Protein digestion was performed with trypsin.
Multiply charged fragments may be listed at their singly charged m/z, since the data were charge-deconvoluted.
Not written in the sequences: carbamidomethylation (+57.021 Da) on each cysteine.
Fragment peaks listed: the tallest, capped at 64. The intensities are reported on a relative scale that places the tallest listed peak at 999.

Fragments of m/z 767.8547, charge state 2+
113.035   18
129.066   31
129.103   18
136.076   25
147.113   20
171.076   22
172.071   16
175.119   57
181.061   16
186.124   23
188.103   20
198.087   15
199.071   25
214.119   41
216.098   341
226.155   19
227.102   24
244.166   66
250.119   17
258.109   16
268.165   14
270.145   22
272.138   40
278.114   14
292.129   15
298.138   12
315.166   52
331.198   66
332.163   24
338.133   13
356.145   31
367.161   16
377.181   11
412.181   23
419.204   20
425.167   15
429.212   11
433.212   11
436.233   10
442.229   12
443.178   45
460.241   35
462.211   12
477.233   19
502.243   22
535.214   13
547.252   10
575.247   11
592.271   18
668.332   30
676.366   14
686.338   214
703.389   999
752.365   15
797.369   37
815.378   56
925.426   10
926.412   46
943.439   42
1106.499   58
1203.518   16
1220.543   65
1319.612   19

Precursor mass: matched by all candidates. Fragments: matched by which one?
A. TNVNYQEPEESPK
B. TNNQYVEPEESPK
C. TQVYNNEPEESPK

Final answer: A, TNVNYQEPEESPK.

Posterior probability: 99%
Fragment matches: 129.103 = y1-H2O, 136.076 = immonium Y, 147.113 = y1, 186.124 = int(NV-CO), 188.103 = a2, 198.087 = b2-H2O, 199.071 = b2-NH3, 214.119 = int(NV), 216.098 = b2, 226.155 = y2-H2O, 227.102 = int(EP), 244.166 = y2, 250.119 = int(NY-CO), 258.109 = int(QE), 278.114 = int(NY), 292.129 = int(YQ), 298.138 = b3-NH3, 315.166 = b3, 331.198 = y3, 338.133 = int(EPE-H2O), 356.145 = int(EPE), 377.181 = int(VNY), 412.181 = b4-NH3, 429.212 = b4, 442.229 = y4-H2O, 443.178 = int(PEES), 460.241 = y4, 535.214 = int(NYQE), 575.247 = b5-NH3, 592.271 = b5, 686.338 = y6, 797.369 = y7-H2O, 815.378 = y7, 925.426 = y8-H2O, 926.412 = y8-NH3, 943.439 = y8, 1106.499 = y9, 1203.518 = y10-NH3, 1220.543 = y10, 1319.612 = y11